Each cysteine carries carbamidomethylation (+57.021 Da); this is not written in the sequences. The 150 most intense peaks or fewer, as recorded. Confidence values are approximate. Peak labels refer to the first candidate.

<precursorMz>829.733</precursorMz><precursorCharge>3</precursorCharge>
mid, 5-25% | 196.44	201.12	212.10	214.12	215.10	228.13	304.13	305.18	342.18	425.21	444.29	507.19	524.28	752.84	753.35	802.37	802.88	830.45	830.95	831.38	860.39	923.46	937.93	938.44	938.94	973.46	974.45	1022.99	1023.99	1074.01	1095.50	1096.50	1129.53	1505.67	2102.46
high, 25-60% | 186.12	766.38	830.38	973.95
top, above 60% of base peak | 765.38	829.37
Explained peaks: 444.29: y4, 923.46: y8, 1095.50: y10, 752.84: y14 2+, 802.37: y15 2+, 937.93: y18 2+, 973.46: y19 2+, 1022.99: y20 2+, 214.12: b2, 342.18: b3, 425.21: b4-H2O, 524.28: b5-H2O, 186.12: a2, 228.13: VAG internal, 802.88: y15 2+ isotope, 938.44: y18 2+ isotope, 938.94: y18 2+ 2nd isotope, 1096.50: y10 isotope
Likeliest peptide: NVQTVAGVDVGTNHGDYSNDVVAR
Probability: 90%
Also possible: none found
Theoretical neutral mass: 2486.1786 Da
Explained intensity: 33%
Observed mass: 2486.177 Da
Stretches of unproven order: N1-V2, G7-D9, G11-H14, G15-D16, Y17-D20, V21-R24

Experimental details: Source species: Sparus aurata. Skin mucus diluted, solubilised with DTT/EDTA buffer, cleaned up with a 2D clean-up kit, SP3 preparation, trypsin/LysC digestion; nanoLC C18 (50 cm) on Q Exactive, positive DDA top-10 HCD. Experimental condition: material: skin mucus; treatment: hypoxia. The digesting enzyme was trypsin. Instrument of acquisition: Q Exactive.